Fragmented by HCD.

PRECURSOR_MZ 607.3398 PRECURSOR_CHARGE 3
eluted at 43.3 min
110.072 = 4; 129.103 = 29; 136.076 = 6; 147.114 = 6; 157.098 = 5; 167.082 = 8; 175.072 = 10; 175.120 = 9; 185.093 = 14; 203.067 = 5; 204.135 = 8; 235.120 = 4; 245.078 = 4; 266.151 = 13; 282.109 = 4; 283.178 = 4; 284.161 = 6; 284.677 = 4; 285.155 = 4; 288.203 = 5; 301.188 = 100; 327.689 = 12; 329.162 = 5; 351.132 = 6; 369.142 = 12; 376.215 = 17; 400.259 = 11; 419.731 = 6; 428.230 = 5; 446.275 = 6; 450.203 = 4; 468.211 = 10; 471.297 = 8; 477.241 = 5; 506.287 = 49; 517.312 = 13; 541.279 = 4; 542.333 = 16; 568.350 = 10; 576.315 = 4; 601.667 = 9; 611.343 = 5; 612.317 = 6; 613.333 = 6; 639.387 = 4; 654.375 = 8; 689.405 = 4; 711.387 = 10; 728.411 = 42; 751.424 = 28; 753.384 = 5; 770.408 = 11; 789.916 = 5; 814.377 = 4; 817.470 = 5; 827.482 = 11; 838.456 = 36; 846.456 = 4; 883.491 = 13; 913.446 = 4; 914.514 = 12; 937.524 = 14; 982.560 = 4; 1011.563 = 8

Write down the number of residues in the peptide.
17 residues long.

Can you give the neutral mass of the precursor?
1818.998 Da = 3 × (m/z − 1.00728).

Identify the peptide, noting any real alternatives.
1. KIDELGNLVSPHATGIR (99%)

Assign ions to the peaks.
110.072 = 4 Imm-H; 129.103 = 29 ?; 136.076 = 6 ?; 147.114 = 6 ?; 157.098 = 5 ?; 167.082 = 8 ?; 175.072 = 10 ?; 175.120 = 9 y1; 185.093 = 14 ?; 203.067 = 5 ?; 204.135 = 8 ?; 235.120 = 4 b4-NH3(2+); 245.078 = 4 ?; 266.151 = 13 int(VSP-H2O); 282.109 = 4 ?; 283.178 = 4 ?; 284.161 = 6 int(VSP); 284.677 = 4 ?; 285.155 = 4 int(LGN); 288.203 = 5 y2; 301.188 = 100 ?; 327.689 = 12 y6(2+); 329.162 = 5 ?; 351.132 = 6 ?; 369.142 = 12 ?; 376.215 = 17 y7(2+); 400.259 = 11 ?; 419.731 = 6 y8(2+); 428.230 = 5 ?; 446.275 = 6 y4; 450.203 = 4 ?; 468.211 = 10 ?; 471.297 = 8 ?; 477.241 = 5 ?; 506.287 = 49 ?; 517.312 = 13 y5; 541.279 = 4 ?; 542.333 = 16 ?; 568.350 = 10 ?; 576.315 = 4 ?; 601.667 = 9 parent-NH3(3+); 611.343 = 5 y12(2+); 612.317 = 6 ?; 613.333 = 6 ?; 639.387 = 4 ?; 654.375 = 8 y6; 689.405 = 4 ?; 711.387 = 10 ?; 728.411 = 42 ?; 751.424 = 28 y7; 753.384 = 5 b7-NH3; 770.408 = 11 b7; 789.916 = 5 y15(2+); 814.377 = 4 ?; 817.470 = 5 ?; 827.482 = 11 ?; 838.456 = 36 y8; 846.456 = 4 y16(2+); 883.491 = 13 b8; 913.446 = 4 ?; 914.514 = 12 ?; 937.524 = 14 y9; 982.560 = 4 b9; 1011.563 = 8 ?

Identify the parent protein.
Protein cordon-bleu (COBL, O75128), residues 732 to 748.

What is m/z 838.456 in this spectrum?
m/z 838.456 represents y8, namely the last 8 residues (SPHATGIR), charge 1+.

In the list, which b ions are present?
b7, b8 and b9.